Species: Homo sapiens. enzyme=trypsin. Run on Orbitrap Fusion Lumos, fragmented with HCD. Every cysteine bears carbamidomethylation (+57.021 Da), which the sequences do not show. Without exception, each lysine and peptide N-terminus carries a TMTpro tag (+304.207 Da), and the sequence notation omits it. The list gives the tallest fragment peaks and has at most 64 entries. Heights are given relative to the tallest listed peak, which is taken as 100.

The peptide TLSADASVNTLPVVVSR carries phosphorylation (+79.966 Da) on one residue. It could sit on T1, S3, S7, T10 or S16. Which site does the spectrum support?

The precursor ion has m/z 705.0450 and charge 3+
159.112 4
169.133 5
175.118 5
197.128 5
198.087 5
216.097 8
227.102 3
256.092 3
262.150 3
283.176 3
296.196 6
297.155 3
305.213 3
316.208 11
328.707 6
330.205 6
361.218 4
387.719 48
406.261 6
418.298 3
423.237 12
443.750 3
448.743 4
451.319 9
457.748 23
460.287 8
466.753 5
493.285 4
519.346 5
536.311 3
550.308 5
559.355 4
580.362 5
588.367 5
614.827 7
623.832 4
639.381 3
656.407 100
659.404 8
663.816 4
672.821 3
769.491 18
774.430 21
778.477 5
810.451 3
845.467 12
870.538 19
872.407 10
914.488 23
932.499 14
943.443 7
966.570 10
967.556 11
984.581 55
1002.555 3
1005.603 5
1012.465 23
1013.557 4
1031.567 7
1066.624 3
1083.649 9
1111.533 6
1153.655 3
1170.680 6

The peptide is TLS[+79.9663]ADASVNTLPVVVSR; the site is S3. b1 at 406.261 and b2 at 519.346 can be explained by S3 but not by T1. Ion evidence (b5 at 872.407, b6 at 943.443 and y11 at 1170.680) fits S3, not S7. Putting the modification on S3 matches y8 at 870.538, b5 at 872.407 and y9 at 984.581; putting it on T10 does not.

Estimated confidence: confident
Peak identities:
ion	m/z
int(PV-CO)	169.133
y1	175.118
int(PV)	197.128
int(NT-H2O)	198.087
int(NT)	216.097
y2	262.150
int(PVV)	296.196
tag ion	305.213
y6^2	328.707
y3	361.218
b1	406.261
y4	460.287
b2	519.346
y5	559.355
b3-H3PO4	588.367
y6-NH3	639.381
y6	656.407
b4-H3PO4	659.404
y7	769.491
b5-H3PO4	774.430
b6-H3PO4	845.467
y8	870.538
b5	872.407
b7-H3PO4	932.499
b6	943.443
y9-H2O	966.570
y9-NH3	967.556
y9	984.581
b7-H2O	1012.465
b8-H3PO4	1031.567
y10-NH3	1066.624
y10	1083.649
b8-H2O	1111.533
y11-NH3	1153.655
y11	1170.680